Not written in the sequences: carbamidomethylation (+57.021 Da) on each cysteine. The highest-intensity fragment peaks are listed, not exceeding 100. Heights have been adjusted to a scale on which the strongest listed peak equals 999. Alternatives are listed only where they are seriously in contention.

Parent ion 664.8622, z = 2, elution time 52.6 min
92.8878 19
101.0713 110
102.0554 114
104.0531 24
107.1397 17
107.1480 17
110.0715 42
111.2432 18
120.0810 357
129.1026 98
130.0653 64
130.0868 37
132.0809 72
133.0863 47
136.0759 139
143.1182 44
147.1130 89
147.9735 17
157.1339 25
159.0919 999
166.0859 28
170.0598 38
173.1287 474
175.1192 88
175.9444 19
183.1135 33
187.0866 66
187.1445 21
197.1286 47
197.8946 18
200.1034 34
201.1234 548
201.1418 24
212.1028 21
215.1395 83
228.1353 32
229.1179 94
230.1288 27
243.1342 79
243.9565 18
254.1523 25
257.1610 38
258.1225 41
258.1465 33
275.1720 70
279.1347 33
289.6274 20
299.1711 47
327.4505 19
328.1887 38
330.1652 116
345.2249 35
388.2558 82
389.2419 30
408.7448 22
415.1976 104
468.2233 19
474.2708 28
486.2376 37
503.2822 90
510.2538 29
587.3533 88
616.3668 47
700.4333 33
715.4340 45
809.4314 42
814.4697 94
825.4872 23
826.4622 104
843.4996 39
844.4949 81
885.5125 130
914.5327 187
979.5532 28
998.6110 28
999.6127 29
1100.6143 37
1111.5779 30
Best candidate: DLWAQVLDLQK
Match confidence: high, 99%
Mods: none
Calculated mass: 1327.7136 Da
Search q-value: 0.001
Matched peaks:
imm. W	159.0919
a2	201.1234
y8	914.5327
imm. Q	101.0713
b3	415.1976
y1-H2O	129.1026
b2	229.1179
y4	503.2822
y1	147.1130
y3	388.2558
y2	275.1720
y5	616.3668
AQV internal	299.1711
y6	715.4340
b7-NH3	809.4314
WA internal	258.1225
y7	843.4996
VLD internal	328.1887
y2-H2O	257.1610
b4	486.2376
y1-NH3	130.0868
y9	1100.6143
AQ internal	200.1034
y2-NH3	258.1465
QV internal	228.1353
WA-CO internal	230.1288
y7-H2O	825.4872
b4-H2O	468.2233

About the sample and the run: The study examines diurnal variation of the mouse fecal metaproteome. Feces were collected at several time points of the day (T1–T3) on several days (D1–D3), apparently from several mice, and analysed by shotgun proteomics. Proteolysis was carried out with trypsin. Source instrument: Q Exactive.